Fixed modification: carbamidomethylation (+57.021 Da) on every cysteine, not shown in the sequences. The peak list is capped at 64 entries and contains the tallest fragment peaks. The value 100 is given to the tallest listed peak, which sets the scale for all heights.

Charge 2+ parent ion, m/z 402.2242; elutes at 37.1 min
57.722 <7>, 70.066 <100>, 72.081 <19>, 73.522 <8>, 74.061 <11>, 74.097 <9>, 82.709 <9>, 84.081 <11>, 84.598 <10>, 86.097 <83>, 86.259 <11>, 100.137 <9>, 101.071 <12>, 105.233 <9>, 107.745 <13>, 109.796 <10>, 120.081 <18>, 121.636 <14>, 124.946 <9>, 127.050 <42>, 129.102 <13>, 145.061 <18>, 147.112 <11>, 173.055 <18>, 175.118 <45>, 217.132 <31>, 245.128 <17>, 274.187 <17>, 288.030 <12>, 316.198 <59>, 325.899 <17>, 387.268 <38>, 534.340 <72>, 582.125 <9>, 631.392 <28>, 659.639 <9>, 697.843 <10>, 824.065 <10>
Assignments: y1 175.12, y2 274.19, y3 387.27, y4 534.34, y5 631.39, y5 2+ 316.20, b2 173.06, a2 145.06, internal PF-CO 217.13, internal PF 245.13, imm(P) 70.07, imm(V) 72.08, imm(L/I) 86.10, imm(F) 120.08
Rank 1: GDPFIVR - confident
PTMs: none; Formula: C37H58N10O10; Theoretical neutral mass: 802.4337 Da; Mass error: +0.1 ppm; Bonds covered: 5 of 6; Source protein: PH domain-containing protein (ASPBRDRAFT_53404, A0A1L9UNP8); Residues: 312-318; Protein's organism: Aspergillus brasiliensis; Measured neutral mass: 802.434 Da

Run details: The sample comes from Aspergillus brasiliensis CBS 101740. The protease here was trypsin. Which instrument? Q Exactive HF.